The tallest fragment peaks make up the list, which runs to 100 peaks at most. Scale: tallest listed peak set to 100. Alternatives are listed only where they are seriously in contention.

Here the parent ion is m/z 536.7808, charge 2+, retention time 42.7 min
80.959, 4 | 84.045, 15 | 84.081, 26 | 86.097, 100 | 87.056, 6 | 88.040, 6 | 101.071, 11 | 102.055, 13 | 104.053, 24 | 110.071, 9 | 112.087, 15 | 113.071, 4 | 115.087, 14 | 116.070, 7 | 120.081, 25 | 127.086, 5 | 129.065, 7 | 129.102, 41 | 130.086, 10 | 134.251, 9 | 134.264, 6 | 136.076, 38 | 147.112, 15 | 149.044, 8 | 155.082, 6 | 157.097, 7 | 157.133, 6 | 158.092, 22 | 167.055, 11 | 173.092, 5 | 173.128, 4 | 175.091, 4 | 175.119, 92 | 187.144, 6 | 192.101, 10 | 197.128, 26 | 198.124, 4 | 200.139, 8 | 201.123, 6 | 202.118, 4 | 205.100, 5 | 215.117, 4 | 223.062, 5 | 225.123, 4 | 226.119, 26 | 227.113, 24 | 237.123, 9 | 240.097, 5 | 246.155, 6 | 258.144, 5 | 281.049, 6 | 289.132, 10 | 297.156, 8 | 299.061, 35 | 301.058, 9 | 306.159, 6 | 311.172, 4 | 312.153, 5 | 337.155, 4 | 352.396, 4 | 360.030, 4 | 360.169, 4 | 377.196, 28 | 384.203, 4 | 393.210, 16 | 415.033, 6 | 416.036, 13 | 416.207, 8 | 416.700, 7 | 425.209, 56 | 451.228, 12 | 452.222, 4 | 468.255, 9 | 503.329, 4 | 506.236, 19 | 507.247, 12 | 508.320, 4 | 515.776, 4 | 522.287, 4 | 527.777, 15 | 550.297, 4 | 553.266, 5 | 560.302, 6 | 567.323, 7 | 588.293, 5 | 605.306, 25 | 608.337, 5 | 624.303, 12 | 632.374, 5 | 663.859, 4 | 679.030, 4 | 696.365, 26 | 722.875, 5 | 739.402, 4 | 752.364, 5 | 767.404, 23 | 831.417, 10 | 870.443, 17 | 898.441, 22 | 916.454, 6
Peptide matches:
1. [Gln->pyro-Glu]-QISRVEAMR | 99%
Modified residues: cyclisation to pyroglutamate on the N-terminus
Chemical formula: C44H77N15O14S
Calculated monoisotopic mass: 1071.5495 Da
Precursor error: -2.3 ppm
Matched intensity: 49%
Backbone bonds with an ion: 7 of 8
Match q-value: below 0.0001
Protein: Tudor-interacting repair regulator protein (NUDT16L1, Q9BRJ7)
Position in protein: 11-19
Observed mass: 1071.547 Da
Identified fragments: a1 (84.045) | immonium L/I (86.097) | immonium Q (101.071) | immonium E (102.055) | immonium M (104.053) | immonium R-NH3 (112.087) | y1-NH3 (158.092) | int IS-CO (173.128) | y1 (175.119) | a2 (197.128) | int IS (201.123) | b2 (225.123) | b4-NH3 2+ (226.119) | y2-NH3 (289.132) | y2 (306.159) | b3 (312.153) | y3-NH3 (360.169) | y3 (377.196) | b7 2+ (384.203) | y7-NH3 2+ (416.207) | b4-NH3 (451.228) | b4 (468.255) | y4 (506.236) | prec-H2O 2+ (527.777) | b5-NH3 (550.297) | b5 (567.323) | y5 (605.306) | b6 (696.365) | a7 (739.402) | b7 (767.404) | y7-NH3 (831.417) | a8 (870.443) | b8 (898.441)

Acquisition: The specimen is from Homo sapiens. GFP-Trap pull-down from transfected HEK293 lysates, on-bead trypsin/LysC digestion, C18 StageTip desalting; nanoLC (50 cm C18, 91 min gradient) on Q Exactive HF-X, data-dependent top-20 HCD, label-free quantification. Sample conditions: strain: HEK293; material: cell lysate; extract: GFP-Trap affinity pull-down. The proteins underwent trypsin digestion. Instrument used: Q Exactive HF-X. Fragmentation used: HCD.